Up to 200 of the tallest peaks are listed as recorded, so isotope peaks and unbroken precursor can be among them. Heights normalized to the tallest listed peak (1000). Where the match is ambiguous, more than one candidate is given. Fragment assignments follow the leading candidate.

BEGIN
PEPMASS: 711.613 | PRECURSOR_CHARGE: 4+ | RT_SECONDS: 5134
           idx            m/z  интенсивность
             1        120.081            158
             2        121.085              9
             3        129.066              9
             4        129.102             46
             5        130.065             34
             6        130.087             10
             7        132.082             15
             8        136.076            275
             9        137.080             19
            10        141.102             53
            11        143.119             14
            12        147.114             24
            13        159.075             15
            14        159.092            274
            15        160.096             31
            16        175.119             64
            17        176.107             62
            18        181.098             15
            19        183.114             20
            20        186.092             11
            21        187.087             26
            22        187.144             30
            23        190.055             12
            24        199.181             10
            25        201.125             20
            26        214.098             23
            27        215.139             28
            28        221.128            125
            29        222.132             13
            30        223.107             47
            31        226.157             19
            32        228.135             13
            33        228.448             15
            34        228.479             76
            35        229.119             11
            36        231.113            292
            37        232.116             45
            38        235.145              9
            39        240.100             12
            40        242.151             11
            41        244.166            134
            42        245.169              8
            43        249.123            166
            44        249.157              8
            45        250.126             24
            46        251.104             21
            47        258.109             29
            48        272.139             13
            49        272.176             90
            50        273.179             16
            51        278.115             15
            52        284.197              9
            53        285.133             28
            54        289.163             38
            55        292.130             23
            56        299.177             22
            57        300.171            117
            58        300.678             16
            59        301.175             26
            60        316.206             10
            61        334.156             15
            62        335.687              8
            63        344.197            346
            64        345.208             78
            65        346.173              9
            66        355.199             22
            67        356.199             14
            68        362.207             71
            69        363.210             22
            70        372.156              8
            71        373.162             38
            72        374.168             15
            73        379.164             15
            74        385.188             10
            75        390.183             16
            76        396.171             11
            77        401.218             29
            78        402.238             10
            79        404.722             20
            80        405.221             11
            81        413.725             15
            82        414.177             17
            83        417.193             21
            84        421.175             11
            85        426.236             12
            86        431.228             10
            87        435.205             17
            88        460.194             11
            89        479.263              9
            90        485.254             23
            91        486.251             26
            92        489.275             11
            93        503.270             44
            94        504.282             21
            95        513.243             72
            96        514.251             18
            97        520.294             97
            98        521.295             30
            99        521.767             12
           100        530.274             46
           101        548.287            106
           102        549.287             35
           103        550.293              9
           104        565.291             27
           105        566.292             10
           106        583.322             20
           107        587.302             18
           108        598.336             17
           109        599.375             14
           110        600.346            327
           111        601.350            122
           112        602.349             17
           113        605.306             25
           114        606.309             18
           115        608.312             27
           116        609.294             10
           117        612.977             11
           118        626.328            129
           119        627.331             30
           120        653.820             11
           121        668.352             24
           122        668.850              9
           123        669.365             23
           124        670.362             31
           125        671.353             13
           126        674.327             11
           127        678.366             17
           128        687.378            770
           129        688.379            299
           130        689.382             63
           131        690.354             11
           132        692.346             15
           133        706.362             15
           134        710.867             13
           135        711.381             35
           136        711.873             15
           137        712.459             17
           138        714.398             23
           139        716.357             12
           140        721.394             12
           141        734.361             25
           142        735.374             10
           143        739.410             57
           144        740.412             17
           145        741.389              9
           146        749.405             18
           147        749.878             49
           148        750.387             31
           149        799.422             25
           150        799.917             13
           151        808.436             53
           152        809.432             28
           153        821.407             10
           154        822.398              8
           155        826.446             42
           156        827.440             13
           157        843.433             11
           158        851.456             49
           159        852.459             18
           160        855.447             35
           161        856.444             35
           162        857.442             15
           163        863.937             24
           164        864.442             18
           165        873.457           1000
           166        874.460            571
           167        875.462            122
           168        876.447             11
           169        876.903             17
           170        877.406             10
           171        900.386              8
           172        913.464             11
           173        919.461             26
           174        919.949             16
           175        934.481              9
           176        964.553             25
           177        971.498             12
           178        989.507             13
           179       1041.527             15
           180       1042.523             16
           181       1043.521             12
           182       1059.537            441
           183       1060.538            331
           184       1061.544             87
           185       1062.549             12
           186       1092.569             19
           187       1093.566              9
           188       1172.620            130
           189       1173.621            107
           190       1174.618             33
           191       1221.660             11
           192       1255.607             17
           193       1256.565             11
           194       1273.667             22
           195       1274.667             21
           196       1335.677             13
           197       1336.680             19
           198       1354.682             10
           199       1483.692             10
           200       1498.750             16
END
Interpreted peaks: 120.081: imm(F), 121.085: imm(F) isotope, 129.102: y1-H2O, 130.087: y1-NH3, 136.076: imm(Y), 137.080: imm(Y) isotope, 147.114: y1, 226.157: y2-H2O, 244.166: y2, 245.169: y2 isotope, 285.133: b2, 355.199: y3-H2O, 396.171: b3-H2O, 404.722: b7-H2O^2+, 405.221: b7-H2O^2+ isotope, 413.725: b7^2+, 414.177: b3, 426.236: y7^2+, 486.251: b8-H2O^2+, 513.243: b4, 514.251: b4 isotope, 598.336: a5, 599.375: y5, 608.312: b5-H2O, 626.328: b5, 627.331: b5 isotope, 668.352: y11^2+, 668.850: y11^2+ isotope, 714.398: y6, 721.394: b6-H2O, 739.410: b6, 740.412: b6 isotope, 749.878: y12^2+, 799.422: y13^2+, 799.917: y13^2+ isotope, 808.436: b7-H2O, 809.432: b7-H2O isotope, 826.446: b7, 851.456: y7, 852.459: y7 isotope, 863.937: y14^2+, 864.442: y14^2+ isotope, 919.461: y15-NH3^2+, 964.553: y8, 971.498: b8-H2O, 989.507: b8, 1221.660: y10, 1335.677: y11, 1336.680: y11 isotope, 1498.750: y12
Top hit: HFEVLISYQEVYNEQIHDLLEPK (confidence 99%)
Modifications: none
Bond coverage: 18 of 22
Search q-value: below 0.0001
From protein: Kinesin-like protein KIF18B (KIF18B, Q86Y91)
Organism: Homo sapiens
Neutral mass: 2842.423 Da
Apparently also in the isolation window: FTLWWSPTINR (2+), giving 175.119: y1, 249.123: b2, 289.163: y2, 362.207: b3, 548.287: b4, 600.346: y5, 687.378: y6, 734.361: b5, 873.457: y7, 1059.537: y8, 1172.620: y9, 1273.667: y10

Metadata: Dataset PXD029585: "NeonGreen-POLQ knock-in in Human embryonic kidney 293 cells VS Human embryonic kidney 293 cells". This one is from Homo sapiens. Digestion: trypsin. Data were collected with HCD fragmentation on Orbitrap Exploris 480.